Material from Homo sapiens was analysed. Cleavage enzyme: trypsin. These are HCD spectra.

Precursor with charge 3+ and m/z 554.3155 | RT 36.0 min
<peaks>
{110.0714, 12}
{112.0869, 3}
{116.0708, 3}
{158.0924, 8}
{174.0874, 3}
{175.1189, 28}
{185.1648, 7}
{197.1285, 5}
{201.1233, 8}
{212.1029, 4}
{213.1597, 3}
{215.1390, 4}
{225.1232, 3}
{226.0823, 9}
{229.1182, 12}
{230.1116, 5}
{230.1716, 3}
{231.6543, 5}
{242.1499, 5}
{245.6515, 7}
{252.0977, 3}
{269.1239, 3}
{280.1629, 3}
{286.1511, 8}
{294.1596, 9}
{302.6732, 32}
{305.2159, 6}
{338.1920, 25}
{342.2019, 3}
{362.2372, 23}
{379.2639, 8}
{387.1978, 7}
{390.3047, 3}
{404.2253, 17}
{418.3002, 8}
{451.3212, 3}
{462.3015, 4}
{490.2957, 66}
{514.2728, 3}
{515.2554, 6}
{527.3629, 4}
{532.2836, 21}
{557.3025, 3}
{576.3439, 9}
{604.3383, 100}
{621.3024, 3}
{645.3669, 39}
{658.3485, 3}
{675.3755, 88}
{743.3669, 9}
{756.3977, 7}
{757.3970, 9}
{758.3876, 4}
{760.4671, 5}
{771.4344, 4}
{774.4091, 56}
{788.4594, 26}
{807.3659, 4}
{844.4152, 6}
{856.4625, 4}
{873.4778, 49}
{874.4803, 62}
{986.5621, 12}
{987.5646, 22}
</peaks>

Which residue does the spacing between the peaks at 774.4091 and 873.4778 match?
The separation is 99.0687, consistent with valine (V) at residue mass 99.0684.

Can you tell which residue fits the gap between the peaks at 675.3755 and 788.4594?
The gap is 113.0839, which matches leucine or isoleucine (L/I), residue mass 113.0841.

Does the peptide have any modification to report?
Yes, the peptide has a TMTpro tag on the N-terminus.

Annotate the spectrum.
175.12 [y(1)], 404.23 [y(3)], 532.28 [y(4)], 645.37 [y(5)], 774.41 [y(6)], 873.48 [y(7)], 986.56 [y(8)], 362.24 [b(1)], 490.30 [b(2)], 604.34 [b(3)], 675.38 [b(4)], 788.46 [b(5)], 158.09 [y(1)-NH3], 286.15 [y(2)-NH3], 387.20 [y(3)-NH3], 514.27 [y(4)-H2O], 515.26 [y(4)-NH3], 756.40 [y(6)-H2O], 658.35 [b(4)-NH3], 771.43 [b(5)-NH3], 462.30 [a(2)], 576.34 [a(3)], 760.47 [a(5)], 185.16 [internal LV-CO], 201.12 [internal VE-CO], 212.10 [internal QT-H2O], 213.16 [internal LV], 229.12 [internal VE], 230.11 [internal QT], 242.15 [internal LQ], 342.20 [internal LVE], 112.09 [R-NH3 immonium], 305.22 [intact tag]

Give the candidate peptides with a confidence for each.
  [+304.2071]-GQNALVELQTQR (99%)

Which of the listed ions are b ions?
b1, b2, b3, b4 and b5.